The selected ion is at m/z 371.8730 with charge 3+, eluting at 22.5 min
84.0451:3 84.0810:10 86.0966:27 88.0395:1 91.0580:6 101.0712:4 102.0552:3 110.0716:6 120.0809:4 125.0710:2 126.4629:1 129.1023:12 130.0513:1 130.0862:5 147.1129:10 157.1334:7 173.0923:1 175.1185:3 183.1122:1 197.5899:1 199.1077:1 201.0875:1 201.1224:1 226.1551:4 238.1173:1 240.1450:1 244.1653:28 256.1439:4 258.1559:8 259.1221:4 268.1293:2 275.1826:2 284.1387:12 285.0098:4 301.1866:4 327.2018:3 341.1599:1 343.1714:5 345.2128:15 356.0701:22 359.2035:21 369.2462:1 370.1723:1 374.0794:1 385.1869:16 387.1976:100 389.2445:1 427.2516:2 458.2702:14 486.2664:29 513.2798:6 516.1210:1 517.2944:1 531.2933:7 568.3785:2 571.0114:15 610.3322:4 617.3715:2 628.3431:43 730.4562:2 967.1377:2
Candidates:
1) RTEVPWTPK, probability 99%
Chemical formula: C51H80N14O14
Monoisotopic mass: 1112.5978 Da
Intensity explained: 71%
Taxon: Sordaria macrospora
Observed mass: 1112.597 Da
Order not fixed by the main ion series: R1-T2
Ion assignments: 147.1129 [y1], 244.1653 [y2], 345.2128 [y3], 531.2933 [y4], 628.3431 [y5], 258.1559 [b2], 387.1976 [b3], 486.2664 [b4], 129.1023 [y1-18], 130.0862 [y1-17], 226.1551 [y2-18], 327.2018 [y3-18], 513.2798 [y4-18], 610.3322 [y5-18], 240.1450 [b2-18], 370.1723 [b3-17], 359.2035 [a3], 458.2702 [a4], 199.1077 [int TP], 256.1439 [int PW-28], 284.1387 [int PW], 385.1869 [int PWT], 84.0451 [imm. E-18], 84.0810 [imm. K-17], 102.0552 [imm. E]

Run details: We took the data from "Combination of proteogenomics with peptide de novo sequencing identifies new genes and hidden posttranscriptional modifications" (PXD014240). The sample under study is from Sordaria macrospora. Sample conditions: strain: R19027 (wild type); genotype: wild type; genome: PRJNA391581; material: mycelium; time: 7 days; medium: BMM liquid medium; method: trypsin digestion, pH 8. For digestion, trypsin was used.